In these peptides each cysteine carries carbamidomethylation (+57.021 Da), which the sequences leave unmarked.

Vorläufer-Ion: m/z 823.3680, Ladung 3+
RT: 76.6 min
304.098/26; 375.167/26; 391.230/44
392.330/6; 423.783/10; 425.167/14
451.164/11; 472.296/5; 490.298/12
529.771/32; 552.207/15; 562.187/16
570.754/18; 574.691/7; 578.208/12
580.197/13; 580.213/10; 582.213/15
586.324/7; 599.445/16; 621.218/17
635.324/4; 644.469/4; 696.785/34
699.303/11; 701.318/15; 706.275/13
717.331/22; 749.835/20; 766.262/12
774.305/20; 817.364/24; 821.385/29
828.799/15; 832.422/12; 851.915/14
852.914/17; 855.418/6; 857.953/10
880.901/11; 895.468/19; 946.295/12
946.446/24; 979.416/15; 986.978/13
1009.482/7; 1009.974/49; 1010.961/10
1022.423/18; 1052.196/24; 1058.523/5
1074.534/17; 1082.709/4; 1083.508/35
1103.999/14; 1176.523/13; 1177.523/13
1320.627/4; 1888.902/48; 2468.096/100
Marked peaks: 304.10 = b3, 391.23 = y3, 451.16 = b4, 490.30 = y4, 529.77 = y9^2+, 562.19 = b5-H2O, 580.21 = b5, 696.79 = b12-H2O^2+, 766.26 = b7, 817.36 = precursor-H2O^3+, 851.92 = y14^2+, 895.47 = y8, 1009.48 = y17^2+, 1058.52 = y9, 1320.63 = y11, 1888.90 = y16, 2468.10 = precursor
Ranked matches: {"N[Deamidated]GMFEGEPERDFYGNFSVPFK": 0.75}

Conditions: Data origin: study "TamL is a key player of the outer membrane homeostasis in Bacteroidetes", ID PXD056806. Organism of origin: Flavobacterium johnsoniae. Sample details: medium: CYE medium. Enzyme used for proteolysis: trypsin. Spectrometer: timsTOF Pro.